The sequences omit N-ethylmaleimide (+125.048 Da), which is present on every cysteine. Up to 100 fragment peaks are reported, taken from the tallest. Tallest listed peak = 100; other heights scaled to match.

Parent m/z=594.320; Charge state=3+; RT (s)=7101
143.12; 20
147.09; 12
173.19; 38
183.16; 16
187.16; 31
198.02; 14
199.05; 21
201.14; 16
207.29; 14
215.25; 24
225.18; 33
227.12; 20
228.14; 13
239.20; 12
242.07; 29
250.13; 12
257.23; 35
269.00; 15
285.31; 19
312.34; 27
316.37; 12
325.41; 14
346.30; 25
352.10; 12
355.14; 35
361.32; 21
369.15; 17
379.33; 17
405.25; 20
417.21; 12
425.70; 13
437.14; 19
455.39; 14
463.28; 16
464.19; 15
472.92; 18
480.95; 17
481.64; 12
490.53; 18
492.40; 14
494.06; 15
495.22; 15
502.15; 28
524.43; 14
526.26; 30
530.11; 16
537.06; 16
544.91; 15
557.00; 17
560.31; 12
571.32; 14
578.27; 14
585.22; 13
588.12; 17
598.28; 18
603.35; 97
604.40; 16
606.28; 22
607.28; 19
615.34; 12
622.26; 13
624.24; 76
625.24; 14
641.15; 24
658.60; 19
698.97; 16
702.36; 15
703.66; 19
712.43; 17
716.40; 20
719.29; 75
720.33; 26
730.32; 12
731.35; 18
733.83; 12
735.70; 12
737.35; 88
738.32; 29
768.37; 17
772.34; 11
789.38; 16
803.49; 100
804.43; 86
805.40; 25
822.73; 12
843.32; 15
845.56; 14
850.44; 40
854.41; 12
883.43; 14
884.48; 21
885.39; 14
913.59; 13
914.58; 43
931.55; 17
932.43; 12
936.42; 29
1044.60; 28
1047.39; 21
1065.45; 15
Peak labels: [(147.09, "y1"), (361.32, "y3"), (603.35, "y5"), (716.40, "y6"), (803.49, "y7"), (931.55, "y8"), (1044.60, "y9"), (624.24, "b5"), (737.35, "b6"), (369.15, "b6²⁺"), (850.44, "b7"), (425.70, "b7²⁺"), (1065.45, "b9"), (606.28, "b5-H2O"), (719.29, "b6-H2O"), (604.40, "y5 13C"), (625.24, "b5 13C"), (738.32, "b6 13C"), (932.43, "y8 13C")]
Peptide matches:
#1 (ac)-NEHNSILQSLLETLK | 0.75
#2 other | 0.25
Precursor neutral mass: 1779.938 Da

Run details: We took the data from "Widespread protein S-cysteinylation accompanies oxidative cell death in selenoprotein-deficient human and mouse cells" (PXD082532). Organisms in this study: Homo sapiens and Mus musculus. Experimental condition: extract: in-gel tryptic digest. The digesting enzyme was trypsin. Measured on Orbitrap Fusion Lumos (HCD). The fragment scans are low resolution (about ±0.5 m/z).